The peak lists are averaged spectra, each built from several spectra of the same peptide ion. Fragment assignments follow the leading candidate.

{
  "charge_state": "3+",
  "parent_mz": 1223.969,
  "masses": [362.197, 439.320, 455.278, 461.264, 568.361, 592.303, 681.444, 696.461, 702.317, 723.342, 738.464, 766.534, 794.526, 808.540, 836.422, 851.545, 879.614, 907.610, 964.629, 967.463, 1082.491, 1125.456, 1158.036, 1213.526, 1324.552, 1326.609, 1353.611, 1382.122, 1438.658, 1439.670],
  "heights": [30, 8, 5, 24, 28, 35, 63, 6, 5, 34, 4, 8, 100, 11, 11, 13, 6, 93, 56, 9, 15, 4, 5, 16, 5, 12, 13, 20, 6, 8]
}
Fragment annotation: y3 = 362.197; y4 = 461.264; y5 = 592.303; y6 = 723.342; y7 = 836.422; y8 = 967.463; y9 = 1082.491; y10 = 1213.526; y11 = 1326.609; y20(2+) = 1158.036; y23(2+) = 1353.611; y24(2+) = 1382.122; y25(2+) = 1438.658; b4 = 439.320; b5 = 568.361; b6 = 681.444; b7 = 794.526; b8 = 907.610; b9 = 964.629; a7 = 766.534; a8 = 879.614
Suggested sequence: VIIIEILLGPYMGPVMYEAQLLMDMLMMVNTK
ID confidence: confident
Modifications: none; Elemental formula: C167H277N35O44S6; Theoretical neutral mass: 3668.8838 Da; Intensity explained: 91%

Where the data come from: The origin of the sample is Zea mays. The peptide ions were fragmented by CID.